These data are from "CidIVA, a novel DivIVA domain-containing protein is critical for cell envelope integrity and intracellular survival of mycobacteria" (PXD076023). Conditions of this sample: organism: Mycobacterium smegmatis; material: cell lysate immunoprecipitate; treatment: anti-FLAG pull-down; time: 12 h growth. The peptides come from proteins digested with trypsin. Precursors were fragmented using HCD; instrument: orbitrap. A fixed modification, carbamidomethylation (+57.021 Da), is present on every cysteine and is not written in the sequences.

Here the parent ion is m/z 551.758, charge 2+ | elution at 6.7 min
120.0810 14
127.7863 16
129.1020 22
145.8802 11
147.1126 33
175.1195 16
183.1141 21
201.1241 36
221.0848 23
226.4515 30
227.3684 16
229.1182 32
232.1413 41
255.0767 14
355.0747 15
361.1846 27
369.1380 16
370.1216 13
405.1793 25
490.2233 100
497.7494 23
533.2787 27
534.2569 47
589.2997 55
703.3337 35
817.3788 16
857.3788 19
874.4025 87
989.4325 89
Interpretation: LDGNNVEEGR (confidence 99%)
Matched intensity: 60%
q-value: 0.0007
Observed mass: 1101.501 Da
Interpreted peaks:
- y1, 175.1195
- a2, 201.1241
- b2, 229.1182
- y2, 232.1413
- y3, 361.1846
- y4, 490.2233
- y5, 589.2997
- y6, 703.3337
- y7, 817.3788
- y8-NH3, 857.3788
- y8, 874.4025
- y9, 989.4325